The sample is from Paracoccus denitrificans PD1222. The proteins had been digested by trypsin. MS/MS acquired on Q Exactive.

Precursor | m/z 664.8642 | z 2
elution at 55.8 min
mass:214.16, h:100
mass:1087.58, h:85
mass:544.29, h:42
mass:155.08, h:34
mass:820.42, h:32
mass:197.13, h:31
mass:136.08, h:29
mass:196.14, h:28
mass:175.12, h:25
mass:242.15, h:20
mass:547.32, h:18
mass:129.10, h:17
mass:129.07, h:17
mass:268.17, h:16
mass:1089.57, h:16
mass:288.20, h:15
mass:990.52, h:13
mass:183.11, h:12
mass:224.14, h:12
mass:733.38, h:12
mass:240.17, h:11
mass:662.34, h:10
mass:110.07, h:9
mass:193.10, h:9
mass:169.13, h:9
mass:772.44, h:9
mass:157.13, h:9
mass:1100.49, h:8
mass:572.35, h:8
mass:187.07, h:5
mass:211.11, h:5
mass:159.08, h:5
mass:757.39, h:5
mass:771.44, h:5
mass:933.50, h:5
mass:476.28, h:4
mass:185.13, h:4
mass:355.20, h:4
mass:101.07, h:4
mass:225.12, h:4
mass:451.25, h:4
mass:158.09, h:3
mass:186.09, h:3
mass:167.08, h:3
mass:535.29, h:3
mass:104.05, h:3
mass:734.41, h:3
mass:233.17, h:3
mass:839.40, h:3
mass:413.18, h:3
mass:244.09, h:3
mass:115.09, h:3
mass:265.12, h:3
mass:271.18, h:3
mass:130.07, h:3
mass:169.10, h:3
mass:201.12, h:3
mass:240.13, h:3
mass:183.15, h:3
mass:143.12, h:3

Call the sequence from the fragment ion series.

Taking the precursor at m/z 664.8642 with its charge of 2+, we get a neutral mass of 1327.714 Da.

In the y series, reading runs from the C-terminus and begins at water plus a proton (19.018):
y1 175.12: +156.10 = R
y(n) 476.28: +301.16 = a gap, not read here
y(n) 547.32: +71.04 = A
y(n) 662.34: +115.02 = D
y(n) 733.38: +71.04 = A
y(n) 820.42: +87.04 = S
y(n) 933.50: +113.08 = L/I
y(n) 990.52: +57.02 = G
y(n) 1087.58: +97.06 = P
From: last y ion; to: whole peptide (MH+); difference: 241.14 = maybe L/I + Q; order not shown

Together the steps give [gap 241.14]PGLSADA[gap 301.16]R, with each open stretch written as its mass. L is written for L/I.

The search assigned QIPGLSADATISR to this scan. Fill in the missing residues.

The gap of 241.14 is QI, calculated 241.143.
The gap of 301.16 is TIS, calculated 301.164.
Peptide mass: 1327.710 Da (calculated).

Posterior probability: 0.98
Peak labels:
* 214.16 = a2
* 1087.58 = y11
* 544.29 = y11^2
* 155.08 = internal PG
* 820.42 = y8
* 175.12 = y1
* 242.15 = b2
* 547.32 = y5
* 268.17 = internal IPG
* 990.52 = y10
* 183.11 = internal LS-H2O
* 224.14 = b2-H2O
* 733.38 = y7
* 662.34 = y6
* 187.07 = internal AD
* 159.08 = internal SA
* 933.50 = y9
* 476.28 = y4
* 355.20 = internal PGLS
* 101.07 = a1
* 225.12 = b2-NH3
* 158.09 = y1-NH3
* 535.29 = y11-H2O^2
* 201.12 = internal LS